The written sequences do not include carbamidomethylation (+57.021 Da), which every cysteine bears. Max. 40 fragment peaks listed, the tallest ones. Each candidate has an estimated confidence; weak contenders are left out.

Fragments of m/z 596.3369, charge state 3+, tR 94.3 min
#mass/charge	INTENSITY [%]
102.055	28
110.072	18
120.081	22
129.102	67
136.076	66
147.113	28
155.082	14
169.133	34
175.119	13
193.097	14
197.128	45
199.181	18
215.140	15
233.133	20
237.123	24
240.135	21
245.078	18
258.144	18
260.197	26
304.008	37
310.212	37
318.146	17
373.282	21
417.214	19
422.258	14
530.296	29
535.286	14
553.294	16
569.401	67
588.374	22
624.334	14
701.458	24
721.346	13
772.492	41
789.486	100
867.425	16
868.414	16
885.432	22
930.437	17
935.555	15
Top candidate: EAEKIANEIGYPVILK (confidence 90%)
Calculated mass: 1785.9877 Da
Bonds covered: 6 of 15
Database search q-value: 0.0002
Source protein: Biotin carboxylase (accC, A0AAI8QHF9)
Residues: 149-164
Taxon: Helicobacter cinaedi
Precursor neutral mass: 1785.989 Da
Annotated peaks:
147.113  y1
260.197  y2
373.282  y3
569.401  y5
789.486  y7
885.432  b8
129.102  y1-H2O
553.294  b5-H2O
624.334  b6-H2O
867.425  b8-H2O
102.055  a1
310.212  int(PVI)
318.146  int(GYP)
417.214  int(GYPV)
136.076  Y immonium
Probably co-isolated: GVTYAISLQIK/2 at m/z 596.85, with b3 258.144, y5 588.374, y6 701.458, y7 772.492, y8 935.555

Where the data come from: Sample from Helicobacter cinaedi CCUG 18818 = ATCC BAA-847. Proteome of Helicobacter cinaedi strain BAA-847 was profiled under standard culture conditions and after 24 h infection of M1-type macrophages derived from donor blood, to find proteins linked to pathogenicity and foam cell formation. Conditions of this sample: strain: ATCC BAA-847. Proteins were proteolysed with trypsin. The instrument used was Q Exactive HF.